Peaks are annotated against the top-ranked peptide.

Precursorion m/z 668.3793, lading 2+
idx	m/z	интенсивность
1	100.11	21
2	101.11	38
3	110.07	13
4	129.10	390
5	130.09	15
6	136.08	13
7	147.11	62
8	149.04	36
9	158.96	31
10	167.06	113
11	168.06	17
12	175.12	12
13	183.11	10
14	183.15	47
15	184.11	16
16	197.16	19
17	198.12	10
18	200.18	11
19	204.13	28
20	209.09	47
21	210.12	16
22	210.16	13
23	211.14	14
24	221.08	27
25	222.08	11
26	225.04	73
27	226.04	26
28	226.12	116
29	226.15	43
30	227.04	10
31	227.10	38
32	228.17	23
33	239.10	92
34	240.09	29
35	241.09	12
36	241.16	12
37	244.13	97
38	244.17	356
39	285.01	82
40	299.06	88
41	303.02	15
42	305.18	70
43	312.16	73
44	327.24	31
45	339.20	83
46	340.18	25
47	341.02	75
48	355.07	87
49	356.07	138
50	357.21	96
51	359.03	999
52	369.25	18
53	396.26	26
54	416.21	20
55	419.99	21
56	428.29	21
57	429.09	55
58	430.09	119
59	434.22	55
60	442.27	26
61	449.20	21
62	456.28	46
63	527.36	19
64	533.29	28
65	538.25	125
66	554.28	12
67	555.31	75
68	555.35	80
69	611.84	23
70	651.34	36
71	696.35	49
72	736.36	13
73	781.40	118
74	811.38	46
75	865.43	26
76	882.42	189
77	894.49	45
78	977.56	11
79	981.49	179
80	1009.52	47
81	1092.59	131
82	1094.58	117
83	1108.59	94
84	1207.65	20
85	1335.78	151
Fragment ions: 147.11 = y1 +K | 244.17 = y2 +P | 555.31 = y5 +PVD | 781.40 = y7 +PE | 894.49 = y8 +L | 1009.52 = y9 +D | 1108.59 = y10 +V | 1207.65 = y11 +V | 228.17 = b2 +KV | 327.24 = b3 +V | 442.27 = b4 +D | 555.35 = b5 +L | 977.56 = b9 | 1092.59 = b10 +D | 129.10 = y1-H2O | 130.09 = y1-NH3 | 226.15 = y2-H2O | 210.16 = b2-H2O | 211.14 = b2-NH3 | 101.11 = a1 | 200.18 = a2 | 527.36 = a5 | 312.16 = int. PVD | 340.18 = int. LPE | 538.25 = int. PEPVD
Top candidate: KVVDLPEPVDPK
Assignment confidence: confident, 99%
Modifications: none; Calculated mass: 1334.7446 Da; Precursor error: -0.4 ppm; Matched intensity: 32%; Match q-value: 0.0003; Residues whose order the peaks leave open: P6-E7, P8-V9

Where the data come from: In terms of species, the sample is from Nitrososphaera viennensis EN76. The sample: strain: EN76; material: membrane fraction; medium: freshwater medium with ammonium chloride and pyruvate; setting: continuous bioreactor culture; extract: n-dodecyl-beta-D-maltoside solubilised membrane proteins, gel bands. Proteins were proteolysed with trypsin. Instrument: Q Exactive HF. Fragments with a clear isotope pattern were recalculated as singly charged ions.